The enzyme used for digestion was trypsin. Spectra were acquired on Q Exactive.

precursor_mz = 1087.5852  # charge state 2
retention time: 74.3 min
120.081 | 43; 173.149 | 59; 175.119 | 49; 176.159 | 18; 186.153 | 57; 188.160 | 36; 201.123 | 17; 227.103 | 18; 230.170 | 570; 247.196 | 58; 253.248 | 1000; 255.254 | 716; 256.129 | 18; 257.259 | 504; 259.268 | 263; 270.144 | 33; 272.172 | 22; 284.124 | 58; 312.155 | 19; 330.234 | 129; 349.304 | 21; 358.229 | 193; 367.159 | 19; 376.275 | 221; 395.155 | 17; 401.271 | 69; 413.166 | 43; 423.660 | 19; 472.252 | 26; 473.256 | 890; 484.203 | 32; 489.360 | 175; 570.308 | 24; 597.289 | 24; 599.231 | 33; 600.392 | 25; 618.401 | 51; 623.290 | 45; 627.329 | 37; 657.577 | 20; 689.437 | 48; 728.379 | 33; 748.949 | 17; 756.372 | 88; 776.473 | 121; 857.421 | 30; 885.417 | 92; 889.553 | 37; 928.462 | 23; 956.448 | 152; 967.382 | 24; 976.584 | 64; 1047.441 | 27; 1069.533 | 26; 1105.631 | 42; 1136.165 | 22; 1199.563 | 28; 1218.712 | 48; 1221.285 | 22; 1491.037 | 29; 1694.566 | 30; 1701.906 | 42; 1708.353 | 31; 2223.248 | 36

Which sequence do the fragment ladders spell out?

Given a precursor m/z of 1087.5852 and a charge of 2+, the neutral mass equals 2173.156 Da.

y ions in order from the C-terminus, measured from water plus a proton (19.018):
y1 376.275: +357.257 = K(+229.16)
y2 489.360: +113.085 = L/I
y3 618.401: +129.041 = E
y4 689.437: +71.036 = A
y5 776.473: +87.036 = S
y6 889.553: +113.080 = L/I
y7 976.584: +87.031 = S
y8 1105.631: +129.047 = E
y9 1218.712: +113.081 = L/I
y 1701.906: +483.194 = a gap of unknown composition
Taking the last y ion from MH+ leaves 472.26 = a gap that may be D + Q, or E + N, or G + W, after taking off the terminal +229.16 (this step gives no order)

Reading the b ions from the N-terminus, with a proton (1.007) as the start:
b1 358.229: +357.222 = Q with the terminal +229.16
b2 473.256: +115.027 = D
b3 570.308: +97.052 = P
b4 627.329: +57.021 = G
b5 756.372: +129.043 = E
b6 885.417: +129.045 = E
b7 956.448: +71.031 = A
b8 1069.533: +113.085 = L/I

The peptide (+229.16)-QDPGEEAIESLSAELK(+229.16) is the match, with a theoretical mass of 2173.152 Da. Telling L from I takes more than these masses.

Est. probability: 99%
Assigned peaks:
tag ion: 230.170
int(PGE): 284.124
a1: 330.234
b1: 358.229
y1: 376.275
int(PGEE): 413.166
b2: 473.256
int(PGEEA): 484.203
y2: 489.360
b3: 570.308
int(PGEEAI): 597.289
y3-H2O: 600.392
y3: 618.401
b4: 627.329
y4: 689.437
a5: 728.379
b5: 756.372
y5: 776.473
a6: 857.421
b6: 885.417
y6: 889.553
a7: 928.462
b7: 956.448
y7: 976.584
b8: 1069.533
y8: 1105.631
y9: 1218.712
y14: 1701.906